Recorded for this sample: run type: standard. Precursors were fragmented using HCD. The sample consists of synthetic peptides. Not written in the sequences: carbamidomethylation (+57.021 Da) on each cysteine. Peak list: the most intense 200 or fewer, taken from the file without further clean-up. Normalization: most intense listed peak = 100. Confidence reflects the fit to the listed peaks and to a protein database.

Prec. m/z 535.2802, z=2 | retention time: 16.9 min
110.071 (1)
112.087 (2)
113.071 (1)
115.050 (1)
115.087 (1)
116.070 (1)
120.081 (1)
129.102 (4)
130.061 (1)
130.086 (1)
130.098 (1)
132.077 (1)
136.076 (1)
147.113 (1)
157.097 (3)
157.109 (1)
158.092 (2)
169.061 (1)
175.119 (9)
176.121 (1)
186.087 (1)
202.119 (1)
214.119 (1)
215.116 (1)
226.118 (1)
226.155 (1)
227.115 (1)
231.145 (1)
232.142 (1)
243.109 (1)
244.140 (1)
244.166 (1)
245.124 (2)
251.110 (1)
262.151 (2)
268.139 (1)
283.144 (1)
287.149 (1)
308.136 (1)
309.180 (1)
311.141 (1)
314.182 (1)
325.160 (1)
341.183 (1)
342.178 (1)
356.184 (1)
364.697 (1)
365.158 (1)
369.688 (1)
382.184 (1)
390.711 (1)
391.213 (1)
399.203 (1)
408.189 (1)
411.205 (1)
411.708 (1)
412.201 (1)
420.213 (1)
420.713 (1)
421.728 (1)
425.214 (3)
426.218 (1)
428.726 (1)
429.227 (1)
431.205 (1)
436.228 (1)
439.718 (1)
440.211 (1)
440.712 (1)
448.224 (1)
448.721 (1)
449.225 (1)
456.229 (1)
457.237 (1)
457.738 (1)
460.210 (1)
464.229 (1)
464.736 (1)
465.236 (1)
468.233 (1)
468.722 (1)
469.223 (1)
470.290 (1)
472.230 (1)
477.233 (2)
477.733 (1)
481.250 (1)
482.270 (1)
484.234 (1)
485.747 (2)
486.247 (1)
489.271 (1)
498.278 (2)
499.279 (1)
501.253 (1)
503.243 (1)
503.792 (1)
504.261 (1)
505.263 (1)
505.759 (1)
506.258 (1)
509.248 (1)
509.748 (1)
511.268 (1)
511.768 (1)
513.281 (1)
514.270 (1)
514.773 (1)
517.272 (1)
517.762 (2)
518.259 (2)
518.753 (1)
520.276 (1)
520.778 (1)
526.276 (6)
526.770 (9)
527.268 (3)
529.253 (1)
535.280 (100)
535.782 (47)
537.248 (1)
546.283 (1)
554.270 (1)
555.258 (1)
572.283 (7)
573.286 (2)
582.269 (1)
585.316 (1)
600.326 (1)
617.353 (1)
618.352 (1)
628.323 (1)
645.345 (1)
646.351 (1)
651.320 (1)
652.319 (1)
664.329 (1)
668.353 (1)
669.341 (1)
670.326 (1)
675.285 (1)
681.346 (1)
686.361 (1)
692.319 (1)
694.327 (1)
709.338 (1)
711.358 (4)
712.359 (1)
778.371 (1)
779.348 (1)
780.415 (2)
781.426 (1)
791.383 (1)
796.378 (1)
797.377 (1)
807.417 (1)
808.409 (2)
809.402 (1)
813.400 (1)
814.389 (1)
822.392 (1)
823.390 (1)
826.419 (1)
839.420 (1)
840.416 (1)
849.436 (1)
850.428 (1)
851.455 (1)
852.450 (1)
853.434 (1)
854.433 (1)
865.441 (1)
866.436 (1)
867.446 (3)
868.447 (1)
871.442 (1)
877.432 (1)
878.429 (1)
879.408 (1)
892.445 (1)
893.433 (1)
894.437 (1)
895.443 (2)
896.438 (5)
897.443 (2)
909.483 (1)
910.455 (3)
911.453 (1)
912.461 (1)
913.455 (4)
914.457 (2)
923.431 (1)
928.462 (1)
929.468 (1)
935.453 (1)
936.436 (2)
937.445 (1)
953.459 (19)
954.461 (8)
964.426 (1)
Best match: VGGQRFYSR - 99%
Calculated monoisotopic mass: 1068.5465 Da
Share of listed intensity explained: 82%
Observed mass: 1068.546 Da
Residues the ladder does not order: none
Peak assignments:
precursor(2+)	535.280
precursor(2+) M+1	535.782
y8-NH3	953.459
precursor-NH3(2+)	526.770
y1	175.119
y8-NH3 M+1	954.461
y4	572.283
precursor-H2O(2+)	526.276
y7-NH3	896.438
y7	913.455
y5-NH3	711.358
a2	129.102
b2	157.097
y3	425.214
precursor-NH3(2+) M+1	527.268
a8	867.446
y8-NH3(2+)	477.233
y8(2+)	485.747
R-NH3 immonium	112.087
b5	498.278
b8	895.443
b7	808.409
a7	780.415
y2	262.151
y1-NH3	158.092
y7-NH3 M+1	897.443
y2-NH3	245.124
y4 M+1	573.286
y7 M+1	914.457
y8(2+) M+1	486.247
b6	645.345
b8-H2O	877.432
a8 M+1	868.447
Y immonium	136.076
y7(2+)	457.237
y5-NH3 M+1	712.359
y7-NH3(2+)	448.721
a6	617.353
y6-NH3	839.420
internal GGQ	243.109
internal GQ	186.087
y8-NH3(2+) M+1	477.733
y6-NH3(2+)	420.213
b8-H2O M+1	878.429
b4	342.178
b3	214.119
b5-NH3	481.250
y6(2+)	428.726
y4-NH3	555.258
y5(2+)	364.697
y4-H2O	554.270
y5-NH3(2+)	356.184
b6-NH3	628.323
y3-NH3	408.189
F immonium	120.081
y7-NH3(2+) M+1	449.225
y7(2+) M+1	457.738
internal GG	115.050
a4	314.182
y2-H2O	244.140
internal FY-CO	283.144
y6(2+) M+1	429.227
y1 M+1	176.121
b5 M+1	499.279
y3 M+1	426.218
y6-NH3 M+1	840.416
b6 M+1	646.351
b7-NH3	791.383
a6 M+1	618.352
y6-NH3(2+) M+1	420.713
y1-H2O	157.109
internal FY	311.141
b8(2+)	448.224